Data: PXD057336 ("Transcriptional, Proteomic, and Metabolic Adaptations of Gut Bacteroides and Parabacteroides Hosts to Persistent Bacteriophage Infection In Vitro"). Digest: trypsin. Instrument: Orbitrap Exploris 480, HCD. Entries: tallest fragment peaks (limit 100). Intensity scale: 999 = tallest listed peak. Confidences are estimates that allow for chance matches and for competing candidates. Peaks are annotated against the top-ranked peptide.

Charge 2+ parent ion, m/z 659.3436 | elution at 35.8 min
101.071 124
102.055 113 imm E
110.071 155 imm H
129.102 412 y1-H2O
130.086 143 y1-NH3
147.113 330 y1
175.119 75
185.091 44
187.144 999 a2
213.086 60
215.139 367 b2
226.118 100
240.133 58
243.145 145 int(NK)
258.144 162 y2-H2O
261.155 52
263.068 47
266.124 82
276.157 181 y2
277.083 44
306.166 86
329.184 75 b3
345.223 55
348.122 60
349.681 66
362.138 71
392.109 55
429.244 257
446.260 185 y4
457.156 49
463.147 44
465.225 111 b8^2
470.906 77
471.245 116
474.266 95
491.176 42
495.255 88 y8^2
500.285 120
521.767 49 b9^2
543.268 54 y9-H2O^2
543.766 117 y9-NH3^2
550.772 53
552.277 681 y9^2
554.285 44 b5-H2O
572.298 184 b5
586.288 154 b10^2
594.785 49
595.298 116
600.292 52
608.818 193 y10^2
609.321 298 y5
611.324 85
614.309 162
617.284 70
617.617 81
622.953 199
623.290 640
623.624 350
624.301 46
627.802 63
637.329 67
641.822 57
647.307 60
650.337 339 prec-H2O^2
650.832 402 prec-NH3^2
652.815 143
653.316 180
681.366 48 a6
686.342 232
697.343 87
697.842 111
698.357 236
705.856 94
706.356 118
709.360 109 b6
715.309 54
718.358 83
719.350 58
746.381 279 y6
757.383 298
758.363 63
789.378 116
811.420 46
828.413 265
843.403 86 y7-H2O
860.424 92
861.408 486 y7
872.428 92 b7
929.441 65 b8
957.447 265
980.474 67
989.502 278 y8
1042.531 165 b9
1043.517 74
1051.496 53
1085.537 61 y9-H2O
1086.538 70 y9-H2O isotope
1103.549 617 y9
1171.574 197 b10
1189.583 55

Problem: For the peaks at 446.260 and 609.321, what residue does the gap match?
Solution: Measured gap 163.061 versus residue mass 163.063: a match to tyrosine (Y).

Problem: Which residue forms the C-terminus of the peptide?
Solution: The residue is lysine (K).

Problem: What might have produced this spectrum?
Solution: {"TLNKDHYGLEK": "99%"}
Probably co-isolated: VDM(ox)EAAGEAPANK (2+), giving y2 261.155, b3 362.138, y4 429.244, b4 491.176, y5 500.285, y7 686.342, y8 757.383